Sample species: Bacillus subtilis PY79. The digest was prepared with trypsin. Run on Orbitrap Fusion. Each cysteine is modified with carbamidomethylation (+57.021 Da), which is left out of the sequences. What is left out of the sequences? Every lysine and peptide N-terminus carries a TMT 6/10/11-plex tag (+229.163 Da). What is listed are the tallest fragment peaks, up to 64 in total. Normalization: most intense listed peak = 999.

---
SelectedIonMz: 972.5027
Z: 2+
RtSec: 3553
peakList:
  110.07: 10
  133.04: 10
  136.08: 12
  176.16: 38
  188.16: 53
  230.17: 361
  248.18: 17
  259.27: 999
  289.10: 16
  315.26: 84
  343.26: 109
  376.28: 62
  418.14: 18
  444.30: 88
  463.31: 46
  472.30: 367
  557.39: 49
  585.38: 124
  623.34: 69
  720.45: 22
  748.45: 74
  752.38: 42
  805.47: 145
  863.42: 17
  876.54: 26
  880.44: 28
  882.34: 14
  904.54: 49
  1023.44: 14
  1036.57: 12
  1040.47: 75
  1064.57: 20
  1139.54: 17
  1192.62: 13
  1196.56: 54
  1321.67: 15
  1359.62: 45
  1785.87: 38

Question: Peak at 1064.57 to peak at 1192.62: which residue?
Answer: Subtraction gives 128.05, which matches the residue mass of glutamine (Q) (128.06).

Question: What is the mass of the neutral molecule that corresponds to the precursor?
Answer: 1942.991 Da, obtained as 2 × (m/z − 1.00728).

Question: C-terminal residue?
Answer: Lysine (K).

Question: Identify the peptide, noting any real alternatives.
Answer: {"LEIYGVCQECSK": "99%"}

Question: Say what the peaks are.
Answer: b2 472.30, cleaved tag 230.17, b5 805.47, b3 585.38, b1 343.26, a2 444.30, a1 315.26, y6 1040.47, b4 748.45, y3 623.34, y1 376.28, y8 1196.56, a3 557.39, b6 904.54, y2 463.31, y9 1359.62, y4 752.38, y5 880.44, a6 876.54, a4 720.45, b7 1064.57, int(CQE) 418.14, y7 1139.54, y5-NH3 863.42, int(CQ) 289.10, b9 1321.67, y6-NH3 1023.44, b8 1192.62, imm Y 136.08, a7 1036.57, imm C(cam) 133.04

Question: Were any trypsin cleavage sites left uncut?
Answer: No.

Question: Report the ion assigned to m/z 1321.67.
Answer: m/z 1321.67 is due to b9, that is, the first 9 residues (LEIYGVCQE), charge 1+.

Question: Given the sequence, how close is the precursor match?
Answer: The m/z should be 972.5022 in theory, so the error is +0.5 ppm.

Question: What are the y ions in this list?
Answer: y1, y2, y3, y4, y5, y6, y7, y8 and y9.